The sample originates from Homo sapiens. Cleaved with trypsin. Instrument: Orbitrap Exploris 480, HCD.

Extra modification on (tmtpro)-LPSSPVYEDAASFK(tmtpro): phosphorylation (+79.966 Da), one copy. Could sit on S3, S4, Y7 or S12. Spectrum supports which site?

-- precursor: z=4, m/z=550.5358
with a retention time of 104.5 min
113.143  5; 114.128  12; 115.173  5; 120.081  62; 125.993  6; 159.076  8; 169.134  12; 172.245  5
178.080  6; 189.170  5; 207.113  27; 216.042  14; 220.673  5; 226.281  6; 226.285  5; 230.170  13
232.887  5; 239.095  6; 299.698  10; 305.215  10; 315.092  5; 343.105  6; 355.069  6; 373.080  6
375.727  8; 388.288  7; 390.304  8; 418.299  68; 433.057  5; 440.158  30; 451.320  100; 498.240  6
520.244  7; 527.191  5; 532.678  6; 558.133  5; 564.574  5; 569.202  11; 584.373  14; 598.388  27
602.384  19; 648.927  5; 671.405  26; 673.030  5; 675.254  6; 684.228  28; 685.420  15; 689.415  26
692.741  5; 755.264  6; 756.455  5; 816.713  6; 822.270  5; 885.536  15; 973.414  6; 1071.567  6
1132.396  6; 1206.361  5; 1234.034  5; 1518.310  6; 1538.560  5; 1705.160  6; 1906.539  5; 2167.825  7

What is seen for b(4) at 689.415 and b(6) at 885.536 fits Y7 and does not fit S4. When tested against b(3) at 602.384, b(4) at 689.415 and b(6) at 885.536, the placement at Y7 holds and the placement at S3 does not. With the modification on Y7 there is a fit to y(3) at 685.420, y(4) at 756.455 and y(7) at 1071.567; with it on S12 there is not. The modification is on Y7: (tmtpro)-LPSSPVY(ph)EDAASFK(tmtpro).

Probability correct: 0.99
Labelled peaks:
m/z 120.081: imm(F)
m/z 159.076: int. AS
m/z 216.042: imm(Y(ph))
m/z 299.698: y(2)++
m/z 305.215: whole tag
m/z 343.105: int. VY(ph)
m/z 355.069: int. Y(ph)E-H2O
m/z 373.080: int. Y(ph)E
m/z 390.304: a(1)
m/z 418.299: b(1)
m/z 440.158: int. PVY(ph)
m/z 451.320: y(1)
m/z 527.191: int. SPVY(ph)
m/z 569.202: int. PVY(ph)E
m/z 584.373: b(3)-H2O
m/z 598.388: y(2)
m/z 602.384: b(3)
m/z 671.405: b(4)-H2O
m/z 684.228: int. PVY(ph)ED
m/z 685.420: y(3)
m/z 689.415: b(4)
m/z 755.264: int. PVY(ph)EDA
m/z 756.455: y(4)
m/z 885.536: b(6)
m/z 1071.567: y(7)